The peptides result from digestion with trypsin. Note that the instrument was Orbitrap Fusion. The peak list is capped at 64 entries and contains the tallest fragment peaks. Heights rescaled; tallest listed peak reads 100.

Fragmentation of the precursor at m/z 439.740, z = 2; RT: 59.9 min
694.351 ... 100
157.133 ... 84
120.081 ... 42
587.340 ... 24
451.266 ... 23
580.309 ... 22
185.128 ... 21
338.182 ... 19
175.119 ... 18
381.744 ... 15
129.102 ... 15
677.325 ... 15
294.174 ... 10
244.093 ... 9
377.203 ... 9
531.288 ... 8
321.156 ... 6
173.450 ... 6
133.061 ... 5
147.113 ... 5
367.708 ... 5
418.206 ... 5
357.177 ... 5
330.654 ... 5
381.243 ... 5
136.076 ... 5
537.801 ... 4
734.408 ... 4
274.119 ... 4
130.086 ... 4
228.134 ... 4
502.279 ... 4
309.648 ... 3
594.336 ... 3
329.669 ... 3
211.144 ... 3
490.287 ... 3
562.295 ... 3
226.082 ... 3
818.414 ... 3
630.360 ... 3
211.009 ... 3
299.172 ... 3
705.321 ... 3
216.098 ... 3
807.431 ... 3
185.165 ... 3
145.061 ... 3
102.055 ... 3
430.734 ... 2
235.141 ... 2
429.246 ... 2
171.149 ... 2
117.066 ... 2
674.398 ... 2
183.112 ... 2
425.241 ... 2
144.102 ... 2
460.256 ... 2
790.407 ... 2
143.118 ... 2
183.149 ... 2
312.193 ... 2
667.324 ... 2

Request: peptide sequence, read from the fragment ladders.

The 2+ precursor at m/z 439.740 corresponds to a neutral mass of 877.465 Da.

y series, C-terminal end first, starting from the mass of water plus a proton (19.018):
y1 175.119: +156.101 = R
y2 338.182: +163.063 = Y
y3 451.266: +113.084 = L/I
y4 580.309: +129.043 = E
y5 694.351: +114.042 = N
y6 807.431: +113.080 = L/I
Last y ion to whole peptide (MH+): 71.04 = A

b ions in order from the N-terminus, measured from a proton (1.007):
b2 185.128: +184.121 = a gap that could be A + L/I
b3 299.172: +114.044 = N

With a calculated mass of 877.466 Da, ALNEIYR is the matched peptide. The masses do not tell L from I, so that choice is not read from the ladders.

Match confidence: 99%
Assignments:
* 175.119 = y1
* 338.182 = y2
* 451.266 = y3
* 580.309 = y4
* 694.351 = y5
* 807.431 = y6
* 185.128 = b2
* 299.172 = b3
* 321.156 = y2-NH3
* 562.295 = y4-H2O
* 677.325 = y5-NH3
* 790.407 = y6-NH3
* 157.133 = a2
* 430.734 = precursor-H2O(2+)
* 216.098 = NE-CO internal
* 226.082 = NE-H2O internal
* 228.134 = LN internal
* 244.093 = NE internal
* 357.177 = LNE internal
* 102.055 = E immonium
* 136.076 = Y immonium